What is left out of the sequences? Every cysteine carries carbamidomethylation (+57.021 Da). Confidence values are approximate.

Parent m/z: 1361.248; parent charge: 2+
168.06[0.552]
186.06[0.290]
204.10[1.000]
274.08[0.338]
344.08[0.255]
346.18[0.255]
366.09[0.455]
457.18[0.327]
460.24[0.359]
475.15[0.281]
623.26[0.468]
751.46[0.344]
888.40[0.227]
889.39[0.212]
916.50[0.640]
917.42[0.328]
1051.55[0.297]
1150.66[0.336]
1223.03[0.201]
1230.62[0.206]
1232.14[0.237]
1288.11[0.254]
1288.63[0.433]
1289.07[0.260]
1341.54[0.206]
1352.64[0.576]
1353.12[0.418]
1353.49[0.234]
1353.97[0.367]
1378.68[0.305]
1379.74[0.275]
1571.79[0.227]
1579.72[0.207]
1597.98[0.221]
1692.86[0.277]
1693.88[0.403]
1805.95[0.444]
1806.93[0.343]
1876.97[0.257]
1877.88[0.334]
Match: MLTELEKALNSIIDVYHKYSLIK, probability 99%
Modified residues: none; Formula: C125H205N29O36S; Monoisotopic mass: 2720.4823 Da; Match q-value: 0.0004; Protein match: Protein S100-A8 (S100A8, P05109); Location: 1-23; Protein's organism: Homo sapiens; Measured neutral mass: 2720.481 Da; Stretches of unproven order: M1-T3, L5-K7, N10-S11, I13-D14, Y16-H17, S20-L21
Fragment annotation:
- 460.24: y4
- 623.26: y5
- 751.46: y6
- 1051.55: y8
- 1150.66: y9
- 1378.68: y11
- 1692.86: y14
- 1805.95: y15
- 1876.97: y16
- 346.18: b3
- 475.15: b4
- 916.50: b8
- 1230.62: b11
- 1571.79: b14
- 1232.14: b21++
- 1288.63: b22++
- 457.18: b4-H2O
- 888.40: y7 or a8
- 1352.64: precursor-H2O++
- 1353.12: precursor-NH3++
- 917.42: b8 isotope
- 1379.74: y11 isotope
- 1806.93: y15 isotope
- 1877.88: y16 isotope

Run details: The sample was sourced from Homo sapiens. Recorded for this sample: material: cervical cytology cells (ThinPrep liquid-based sample); method: Orbitrap Fusion Lumos, DDA. Digested with trypsin. Fragments were measured at unit resolution, so match them within 0.5 m/z.